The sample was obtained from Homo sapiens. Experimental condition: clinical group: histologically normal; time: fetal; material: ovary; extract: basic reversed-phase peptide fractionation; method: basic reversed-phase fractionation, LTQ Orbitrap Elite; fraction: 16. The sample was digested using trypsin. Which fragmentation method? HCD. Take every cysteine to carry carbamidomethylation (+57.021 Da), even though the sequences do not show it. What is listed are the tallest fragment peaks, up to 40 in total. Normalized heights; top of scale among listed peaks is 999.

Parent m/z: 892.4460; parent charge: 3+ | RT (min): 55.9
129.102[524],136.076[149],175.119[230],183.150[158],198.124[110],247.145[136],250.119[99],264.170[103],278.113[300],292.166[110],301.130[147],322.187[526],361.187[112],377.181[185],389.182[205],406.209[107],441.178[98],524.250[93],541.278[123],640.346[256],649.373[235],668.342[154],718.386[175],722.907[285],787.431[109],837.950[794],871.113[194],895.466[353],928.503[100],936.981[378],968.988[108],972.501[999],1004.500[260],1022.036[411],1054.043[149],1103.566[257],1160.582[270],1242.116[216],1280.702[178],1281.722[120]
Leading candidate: KYNYVAM[Oxidation]DTEFPGVVARPIGEFR (confidence 99%)
PTMs: oxidation on M7; Monoisotopic mass: 2674.3214 Da; Error: -1.9 ppm; Share of listed intensity explained: 80%; Backbone bonds with an ion: 13 of 22; Source protein: CCR4-NOT transcription complex subunit 7 (CNOT7, Q9UIV1); Stretches of unproven order: K1-Y2, P12-R17, P18-E21
Fragment annotation:
m/z 136.076: imm(Y)
m/z 175.119: y1
m/z 250.119: int YN-CO
m/z 264.170: a2
m/z 278.113: int YN
m/z 292.166: b2
m/z 322.187: y2
m/z 361.187: b6-H2O^2+
m/z 377.181: int NYV
m/z 389.182: b3-NH3
m/z 406.209: b3
m/z 441.178: int YNY
m/z 640.346: a5
m/z 649.373: y12^2+
m/z 668.342: b5
m/z 718.386: y6
m/z 722.907: y13^2+
m/z 787.431: y14^2+
m/z 837.950: y15^2+
m/z 871.113: precursor-CH4SO^3+
m/z 895.466: y16^2+
m/z 928.503: y8-NH3
m/z 936.981: y17-CH4SO^2+
m/z 968.988: y17^2+
m/z 972.501: y18-CH4SO^2+
m/z 1004.500: y18^2+
m/z 1022.036: y19-CH4SO^2+
m/z 1054.043: y19^2+
m/z 1242.116: b22-H2O^2+
m/z 1280.702: y12-NH3